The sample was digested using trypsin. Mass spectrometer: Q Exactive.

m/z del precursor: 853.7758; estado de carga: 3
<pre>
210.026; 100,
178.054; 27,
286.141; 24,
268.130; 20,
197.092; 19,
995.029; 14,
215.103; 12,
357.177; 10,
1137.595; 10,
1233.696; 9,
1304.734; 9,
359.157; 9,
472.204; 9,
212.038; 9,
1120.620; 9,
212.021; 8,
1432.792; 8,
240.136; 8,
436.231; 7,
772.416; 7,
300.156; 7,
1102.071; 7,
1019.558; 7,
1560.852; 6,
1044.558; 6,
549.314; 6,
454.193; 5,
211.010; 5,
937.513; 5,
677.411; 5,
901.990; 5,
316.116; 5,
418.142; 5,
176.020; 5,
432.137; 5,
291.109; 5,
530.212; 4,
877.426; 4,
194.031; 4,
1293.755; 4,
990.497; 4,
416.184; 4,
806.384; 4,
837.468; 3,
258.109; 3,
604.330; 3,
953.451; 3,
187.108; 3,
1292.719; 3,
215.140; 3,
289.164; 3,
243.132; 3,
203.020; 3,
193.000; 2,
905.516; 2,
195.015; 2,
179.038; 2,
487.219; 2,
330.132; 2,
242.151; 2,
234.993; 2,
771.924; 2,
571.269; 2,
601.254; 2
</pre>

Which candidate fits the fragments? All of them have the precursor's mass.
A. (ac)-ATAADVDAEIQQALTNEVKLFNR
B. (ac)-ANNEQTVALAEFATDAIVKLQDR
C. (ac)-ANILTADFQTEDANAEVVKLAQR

Option A, (ac)-ATAADVDAEIQQALTNEVKLFNR. Ion matches (b and y): 23 for A, 0 for B and 1 for C.

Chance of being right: 99%
Explained peaks:
ion	m/z
b3	286.141
b3-H2O	268.130
b2-H2O	197.092
y17^2	995.029
b2	215.103
b4	357.177
y20^2	1137.595
y10	1233.696
y11	1304.734
int. TAAD	359.157
b5	472.204
y9	1120.620
y12	1432.792
y3	436.231
y13-NH3^2	772.416
y19^2	1102.071
y8	1019.558
y13	1560.852
y18^2	1044.558
y4	549.314
b5-H2O	454.193
y16^2	937.513
y5	677.411
y15^2	901.990
int. DAE	316.116
y14^2	837.468
int. AAD	258.109
a2	187.108
int. LT	215.140
y2	289.164
int. EI	243.132
y7	905.516
int. DVD	330.132
int. IQ	242.151
y13-H2O^2	771.924
b6	571.269